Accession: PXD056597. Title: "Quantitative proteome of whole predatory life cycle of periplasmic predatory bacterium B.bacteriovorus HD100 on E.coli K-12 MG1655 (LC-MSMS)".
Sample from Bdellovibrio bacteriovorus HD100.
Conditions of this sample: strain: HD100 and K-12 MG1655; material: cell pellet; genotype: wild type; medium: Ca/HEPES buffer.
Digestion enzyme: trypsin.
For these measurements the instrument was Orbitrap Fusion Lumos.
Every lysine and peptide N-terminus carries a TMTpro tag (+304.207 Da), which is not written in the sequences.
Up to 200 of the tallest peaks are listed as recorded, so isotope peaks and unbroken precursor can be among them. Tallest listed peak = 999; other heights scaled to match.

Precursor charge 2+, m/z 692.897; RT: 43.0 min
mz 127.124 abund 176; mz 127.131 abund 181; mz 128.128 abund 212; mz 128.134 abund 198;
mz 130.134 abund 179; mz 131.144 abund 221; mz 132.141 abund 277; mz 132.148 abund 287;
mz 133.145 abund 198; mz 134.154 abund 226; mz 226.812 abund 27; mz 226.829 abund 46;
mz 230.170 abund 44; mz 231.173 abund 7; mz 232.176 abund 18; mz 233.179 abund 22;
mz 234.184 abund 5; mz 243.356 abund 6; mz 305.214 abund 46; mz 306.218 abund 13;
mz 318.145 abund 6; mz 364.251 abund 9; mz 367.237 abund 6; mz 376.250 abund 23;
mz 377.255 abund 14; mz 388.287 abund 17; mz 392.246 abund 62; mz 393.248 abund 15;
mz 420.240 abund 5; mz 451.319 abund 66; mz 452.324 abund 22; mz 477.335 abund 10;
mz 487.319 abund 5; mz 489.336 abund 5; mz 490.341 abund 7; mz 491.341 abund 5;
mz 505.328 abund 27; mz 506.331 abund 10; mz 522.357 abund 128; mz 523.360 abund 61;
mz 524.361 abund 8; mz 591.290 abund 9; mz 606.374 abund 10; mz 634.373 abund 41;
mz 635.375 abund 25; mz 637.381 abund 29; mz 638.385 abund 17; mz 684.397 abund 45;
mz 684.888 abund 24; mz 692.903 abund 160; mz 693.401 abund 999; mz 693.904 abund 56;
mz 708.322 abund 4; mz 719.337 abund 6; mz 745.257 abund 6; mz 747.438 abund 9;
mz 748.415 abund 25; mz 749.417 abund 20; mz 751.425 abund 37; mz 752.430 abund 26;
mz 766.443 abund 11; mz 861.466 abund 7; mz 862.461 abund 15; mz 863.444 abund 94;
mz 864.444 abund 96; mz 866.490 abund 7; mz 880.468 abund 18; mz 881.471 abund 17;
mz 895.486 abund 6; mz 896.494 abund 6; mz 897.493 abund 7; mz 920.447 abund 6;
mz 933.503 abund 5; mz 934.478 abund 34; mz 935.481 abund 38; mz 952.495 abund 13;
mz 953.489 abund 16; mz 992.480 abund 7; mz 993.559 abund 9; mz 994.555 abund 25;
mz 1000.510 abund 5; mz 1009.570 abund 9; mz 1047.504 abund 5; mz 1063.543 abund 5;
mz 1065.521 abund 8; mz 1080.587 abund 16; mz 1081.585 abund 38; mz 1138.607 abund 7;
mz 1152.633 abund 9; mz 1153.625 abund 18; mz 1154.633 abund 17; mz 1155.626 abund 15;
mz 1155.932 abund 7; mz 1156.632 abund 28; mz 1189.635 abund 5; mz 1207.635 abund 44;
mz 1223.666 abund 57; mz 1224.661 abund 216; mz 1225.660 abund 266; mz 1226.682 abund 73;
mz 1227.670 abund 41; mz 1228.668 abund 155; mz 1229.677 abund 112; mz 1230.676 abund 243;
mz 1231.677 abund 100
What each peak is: 451.319 [y(1)]; 522.357 [y(2)]; 637.381 [y(3)]; 751.425 [y(4)]; 880.468 [y(5)]; 993.559 [y(6)]; 392.246 [b(1)]; 505.328 [b(2)]; 634.373 [b(3)]; 748.415 [b(4)]; 863.444 [b(5)]; 934.478 [b(6)]; 862.461 [y(5)-H2O]; 487.319 [b(2)-H2O]; 364.251 [a(1)]; 477.335 [a(2)]; 606.374 [a(3)]; 692.903 [prec++]; 305.214 [tag ion]; 127.124 [tag reporter]; 127.131 [tag reporter]; 128.128 [tag reporter]; 128.134 [tag reporter]; 130.134 [tag reporter]; 131.144 [tag reporter]; 132.141 [tag reporter]; 132.148 [tag reporter]; 133.145 [tag reporter]; 134.154 [tag reporter]; 306.218 [tag ion isotope]; 393.248 [b(1) isotope]; 452.324 [y(1) isotope]; 506.331 [b(2) isotope]; 523.360 [y(2) isotope]; 524.361 [y(2) 2nd isotope]; 635.375 [b(3) isotope]; 638.385 [y(3) isotope]; 749.417 [b(4) isotope]; 752.430 [y(4) isotope]; 864.444 [b(5) isotope]; 881.471 [y(5) isotope]; 935.481 [b(6) isotope]
Potential peptides:
  SLENDAK: 99%
Mods: only the fixed ones; Chemical formula: C47[13C]14H103N11[15N]4O20; Matched intensity: 52%; Order not fixed by the main ion series: none